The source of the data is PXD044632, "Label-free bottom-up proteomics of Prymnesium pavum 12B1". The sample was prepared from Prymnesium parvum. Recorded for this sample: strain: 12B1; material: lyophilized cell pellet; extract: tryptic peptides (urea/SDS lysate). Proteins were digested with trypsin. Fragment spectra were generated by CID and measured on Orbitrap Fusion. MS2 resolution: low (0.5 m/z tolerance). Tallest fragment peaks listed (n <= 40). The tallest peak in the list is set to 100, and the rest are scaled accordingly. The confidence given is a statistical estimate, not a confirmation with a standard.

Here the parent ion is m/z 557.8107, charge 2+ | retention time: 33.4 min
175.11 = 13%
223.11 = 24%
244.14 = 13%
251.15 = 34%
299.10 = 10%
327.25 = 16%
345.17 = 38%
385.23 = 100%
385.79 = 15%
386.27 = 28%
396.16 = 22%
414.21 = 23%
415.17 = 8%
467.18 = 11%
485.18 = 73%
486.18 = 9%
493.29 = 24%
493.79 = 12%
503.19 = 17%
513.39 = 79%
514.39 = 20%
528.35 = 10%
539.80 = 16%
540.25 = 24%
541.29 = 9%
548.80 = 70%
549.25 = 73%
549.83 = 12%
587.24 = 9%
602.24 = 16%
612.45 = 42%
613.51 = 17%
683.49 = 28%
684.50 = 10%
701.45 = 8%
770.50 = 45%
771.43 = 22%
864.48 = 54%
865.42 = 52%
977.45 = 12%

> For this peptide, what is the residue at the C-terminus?
Arginine, i.e. R.

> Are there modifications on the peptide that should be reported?
Yes. To be listed: acetylation on the N-terminus.

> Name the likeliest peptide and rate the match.
[Acetyl]-SGGTSAVKPLR - very high

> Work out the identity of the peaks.
175.11 y1 | 385.23 y3 | 513.39 y4 | 612.45 y5 | 683.49 y6 | 770.50 y7 | 385.79 y7++ | 493.29 y10++ | 244.14 b3 | 345.17 b4 | 503.19 b6 | 602.24 b7 | 327.25 b4-H2O | 414.21 b5-H2O | 485.18 b6-H2O | 549.25 parent-H2O++ | 415.17 b5-H2O iso1 | 486.18 b6-H2O iso1 | 514.39 y4 iso1 | 613.51 y5 iso1 | 684.50 y6 iso1 | 771.43 y7 iso1

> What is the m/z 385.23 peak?
m/z 385.23 is assigned as y3, that is, the last 3 residues (PLR), charge 1+.

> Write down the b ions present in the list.
b3, b4, b6 and b7.

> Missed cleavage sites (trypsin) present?
No site was missed.